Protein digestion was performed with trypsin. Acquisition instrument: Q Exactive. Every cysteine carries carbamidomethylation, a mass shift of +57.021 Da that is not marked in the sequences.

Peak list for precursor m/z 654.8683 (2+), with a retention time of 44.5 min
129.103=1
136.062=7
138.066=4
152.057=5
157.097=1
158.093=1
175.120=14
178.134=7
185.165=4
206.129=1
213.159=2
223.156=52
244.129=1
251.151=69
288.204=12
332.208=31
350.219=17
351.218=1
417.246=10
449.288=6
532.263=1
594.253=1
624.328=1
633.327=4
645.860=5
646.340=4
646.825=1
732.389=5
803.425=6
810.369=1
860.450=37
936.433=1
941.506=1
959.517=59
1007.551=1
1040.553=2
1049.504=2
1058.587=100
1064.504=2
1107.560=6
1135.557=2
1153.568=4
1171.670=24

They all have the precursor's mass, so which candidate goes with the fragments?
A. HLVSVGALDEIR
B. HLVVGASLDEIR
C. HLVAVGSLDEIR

Best fit: B
b and y ions matched: 9 for A, 12 for B and 10 for C.

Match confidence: 0.99
Matched peaks:
175.120 y1
288.204 y2
417.246 y3
732.389 y6
803.425 y7
860.450 y8
959.517 y9
1058.587 y10
1171.670 y11
251.151 b2
350.219 b3
449.288 b4
158.093 y1-NH3
941.506 y9-H2O
332.208 b3-H2O
223.156 a2
645.860 parent-H2O++
129.103 internal VG-CO
157.097 internal VG
185.165 internal LV-CO
213.159 internal LV